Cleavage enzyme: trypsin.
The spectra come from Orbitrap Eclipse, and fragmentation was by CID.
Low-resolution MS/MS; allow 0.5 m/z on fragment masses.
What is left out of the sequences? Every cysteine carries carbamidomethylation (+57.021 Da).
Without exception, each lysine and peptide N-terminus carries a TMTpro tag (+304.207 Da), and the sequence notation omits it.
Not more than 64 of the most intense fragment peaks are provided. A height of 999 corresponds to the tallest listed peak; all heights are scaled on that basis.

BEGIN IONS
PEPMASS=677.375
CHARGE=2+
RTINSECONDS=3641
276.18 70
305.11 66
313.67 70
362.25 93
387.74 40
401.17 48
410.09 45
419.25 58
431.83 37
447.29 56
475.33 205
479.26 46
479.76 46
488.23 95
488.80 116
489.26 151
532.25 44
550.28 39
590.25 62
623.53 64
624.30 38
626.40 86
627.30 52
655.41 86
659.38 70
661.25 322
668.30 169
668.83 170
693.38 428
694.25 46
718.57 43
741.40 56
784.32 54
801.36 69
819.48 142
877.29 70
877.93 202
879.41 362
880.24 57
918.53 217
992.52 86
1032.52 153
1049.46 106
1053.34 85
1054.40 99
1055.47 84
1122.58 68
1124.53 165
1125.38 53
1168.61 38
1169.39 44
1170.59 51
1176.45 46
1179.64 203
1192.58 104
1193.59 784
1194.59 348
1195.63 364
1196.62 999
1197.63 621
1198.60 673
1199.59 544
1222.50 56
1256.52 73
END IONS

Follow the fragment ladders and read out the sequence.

The neutral mass is 1352.735 Da for the 2+ precursor at m/z 677.375.

y ions: C-terminus first, starting mass water plus a proton (19.018):
y? 693.38: +674.36 = residues not identified by this step
y? 879.41: +186.03 = perhaps W, or A + D, or E + G, or S + V (order unknown)
y? 992.52: +113.11 = L/I
How far from the last y ion to MH+? 361.22 = G with the terminal +304.21

From the N-terminus, the b series, with one proton (1.007) as its origin:
b1 362.25: +361.24 = G with the terminal +304.21
b2 475.33: +113.08 = L/I
b3 532.25: +56.92 = G
b4 661.25: +129.00 = E
b6 819.48: +158.23 = perhaps A + S, or G + T (order unknown)
b7 918.53: +99.05 = V
b8 1032.52: +113.99 = N
b9 1179.64: +147.12 = F
Gap between the last b ion and the whole peptide (MH+, less water): 156.09 = R

Putting the steps together: GLGE<gap 158.23>VNFR. This is not a full sequence. Leu and Ile weigh the same, so both are written L.

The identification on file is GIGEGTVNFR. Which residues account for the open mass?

158.23: GT, 158.069 by calculation
Total: 1352.737 Da calculated, 1352.735 Da from the precursor.

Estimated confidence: 0.99
Fragment ions:
| m/z | ion |
|---|---|
| 305.11 | y2-NH3 |
| 362.25 | b1 |
| 419.25 | y3-NH3 |
| 447.29 | a2 |
| 475.33 | b2 |
| 532.25 | b3 |
| 661.25 | b4 |
| 668.30 | precursor-H2O^2 |
| 693.38 | y6 |
| 694.25 | y6 13C |
| 801.36 | b6-H2O |
| 819.48 | b6 |
| 879.41 | y8 |
| 880.24 | y8 13C |
| 918.53 | b7 |
| 992.52 | y9 |
| 1032.52 | b8 |
| 1179.64 | b9 |